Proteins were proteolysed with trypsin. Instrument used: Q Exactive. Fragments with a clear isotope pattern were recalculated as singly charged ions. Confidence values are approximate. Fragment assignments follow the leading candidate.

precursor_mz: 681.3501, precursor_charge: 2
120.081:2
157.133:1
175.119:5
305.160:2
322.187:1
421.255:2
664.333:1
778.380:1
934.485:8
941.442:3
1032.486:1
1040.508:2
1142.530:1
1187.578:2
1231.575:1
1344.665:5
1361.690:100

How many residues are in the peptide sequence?
11 amino acid residues.

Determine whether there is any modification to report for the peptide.
Negative.

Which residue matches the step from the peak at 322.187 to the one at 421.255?
For a gap of 99.068, the match is valine (V), with residue mass 99.068.

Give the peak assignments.
y1 = 175.119; y2 = 322.187; y3 = 421.255; y6 = 778.380; y7 = 934.485; b8 = 941.442; b9 = 1040.508; b10 = 1187.578; y2-17 = 305.160; y8-17 = 1032.486; y10-17 = 1231.575; a2 = 157.133; prec = 1361.690; Imm-F = 120.081

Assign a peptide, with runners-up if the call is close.
LAQDRNNEVFR (secure)

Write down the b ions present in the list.
b8, b9 and b10.

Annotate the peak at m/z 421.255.
Peak m/z 421.255 -> y3: the last 3 residues (VFR), charge 1+.